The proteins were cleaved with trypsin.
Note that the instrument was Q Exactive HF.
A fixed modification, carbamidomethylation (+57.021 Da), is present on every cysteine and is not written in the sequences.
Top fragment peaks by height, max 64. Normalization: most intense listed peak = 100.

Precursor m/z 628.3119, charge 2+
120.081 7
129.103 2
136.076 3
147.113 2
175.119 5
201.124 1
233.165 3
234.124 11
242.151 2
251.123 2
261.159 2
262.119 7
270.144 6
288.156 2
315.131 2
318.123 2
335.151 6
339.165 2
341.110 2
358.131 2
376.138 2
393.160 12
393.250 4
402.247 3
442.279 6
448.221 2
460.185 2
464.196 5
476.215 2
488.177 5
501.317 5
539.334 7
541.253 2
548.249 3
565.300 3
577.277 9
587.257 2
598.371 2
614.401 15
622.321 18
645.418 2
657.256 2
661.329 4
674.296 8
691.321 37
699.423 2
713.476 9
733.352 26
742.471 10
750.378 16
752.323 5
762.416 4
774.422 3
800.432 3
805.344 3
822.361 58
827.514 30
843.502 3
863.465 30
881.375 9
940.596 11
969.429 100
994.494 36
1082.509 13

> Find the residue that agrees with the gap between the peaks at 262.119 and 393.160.
Gap of 131.041 observed, consistent with residue mass 131.040 for methionine (M).

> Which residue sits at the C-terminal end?
Lysine, i.e. K.

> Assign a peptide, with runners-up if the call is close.
NFMIQGGDFVK
Match probability: 99%
Lower-ranked matches: -

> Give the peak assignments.
y1 at 147.113; y3 at 393.250; y5 at 565.300; y6 at 622.321; y7 at 750.378; y8 at 863.465; b2 at 262.119; b3 at 393.160; b6 at 691.321; y1-H2O at 129.103; y7-NH3 at 733.352; b6-NH3 at 674.296; a2 at 234.124; F immonium at 120.081
Probable co-eluting peptide: SSIFMNLECR, charge 2, m/z 628.79; its peaks: y1 at 175.119; b3 at 288.156; y2 at 335.151; y3 at 464.196; y4 at 577.277; y6 at 822.361; y7 at 969.429; y8 at 1082.509